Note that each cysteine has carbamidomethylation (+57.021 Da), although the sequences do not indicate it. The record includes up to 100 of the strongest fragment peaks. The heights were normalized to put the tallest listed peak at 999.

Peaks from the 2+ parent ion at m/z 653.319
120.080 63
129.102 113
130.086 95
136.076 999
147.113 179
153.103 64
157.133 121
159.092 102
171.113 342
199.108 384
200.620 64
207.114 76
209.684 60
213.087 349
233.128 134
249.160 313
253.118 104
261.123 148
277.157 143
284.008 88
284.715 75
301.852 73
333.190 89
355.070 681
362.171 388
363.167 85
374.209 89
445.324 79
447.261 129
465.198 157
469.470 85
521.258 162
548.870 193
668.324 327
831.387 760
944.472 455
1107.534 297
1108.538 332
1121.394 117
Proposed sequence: TPYLYFGMWK - 99%
Modified residues: none
Chemical formula: C66H88N12O14S
Intensity explained: 69%
Cleavages seen: 7 of 9
Measured neutral mass: 1304.623 Da
Residues the ladder does not order: T1-P2, G7-M8
Peak assignments: 147.11 y1 +K, 333.19 y2 +W, 521.26 y4 +GM, 668.32 y5 +F, 831.39 y6 +Y, 944.47 y7 +L, 1107.53 y8 +Y, 199.11 b2 +TP, 362.17 b3 +Y, 129.10 y1-H2O, 130.09 y1-NH3, 171.11 a2, 233.13 internal PY-CO, 249.16 internal YL-CO, 261.12 internal PY, 277.16 internal YL, 374.21 internal PYL, 120.08 F immonium, 136.08 Y immonium, 159.09 W immonium, 1108.54 y8+i

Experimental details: Material from Homo sapiens was analysed. Fragment ions were generated by HCD.